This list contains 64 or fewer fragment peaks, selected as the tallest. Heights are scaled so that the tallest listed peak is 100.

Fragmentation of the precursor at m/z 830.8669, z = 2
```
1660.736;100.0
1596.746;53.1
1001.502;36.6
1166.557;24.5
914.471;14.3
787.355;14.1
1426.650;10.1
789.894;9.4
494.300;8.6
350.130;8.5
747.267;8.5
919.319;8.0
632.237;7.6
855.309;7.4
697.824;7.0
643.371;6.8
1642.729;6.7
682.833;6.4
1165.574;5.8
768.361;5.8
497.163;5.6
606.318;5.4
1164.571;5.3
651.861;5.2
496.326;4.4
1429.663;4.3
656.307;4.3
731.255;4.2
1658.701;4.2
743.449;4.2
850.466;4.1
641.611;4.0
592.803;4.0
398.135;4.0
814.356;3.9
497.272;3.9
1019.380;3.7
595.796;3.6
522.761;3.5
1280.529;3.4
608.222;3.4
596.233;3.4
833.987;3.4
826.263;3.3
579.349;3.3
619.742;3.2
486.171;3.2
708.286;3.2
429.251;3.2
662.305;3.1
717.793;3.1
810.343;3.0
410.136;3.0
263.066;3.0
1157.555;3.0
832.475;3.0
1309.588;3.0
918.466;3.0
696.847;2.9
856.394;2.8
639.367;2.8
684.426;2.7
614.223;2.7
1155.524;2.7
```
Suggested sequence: AFDM[+31.9898]YSGDVM[+15.9949]HLVK (prob. 90%)
Modifications: dioxidation on M4 and oxidation on M10 | Chemical formula: C72H109N17O24S2 | Bond coverage: 7 of 13 | From protein: Protein FAM3D (FAM3D, Q96BQ1) | Organism: Homo sapiens | Precursor neutral mass: 1659.719 Da | Residues whose order the peaks leave open: A1-M4, G7-D8, H11-L12, V13-K14
Assigned peaks: y_4 496.326, y_5 643.371, y_8 914.471, y_9 1001.502, y_10 1164.571, b_4 497.163, b_6 747.267, b_8 919.319, b_12^2+ 708.286, y_11-18 1309.588, parent 1660.736, y_10 M+1 1165.574

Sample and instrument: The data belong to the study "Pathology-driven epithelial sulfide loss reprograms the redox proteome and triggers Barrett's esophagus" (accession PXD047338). Species sampled: Homo sapiens. Proteins were proteolysed with trypsin. For these measurements the instrument was timsTOF Pro 2.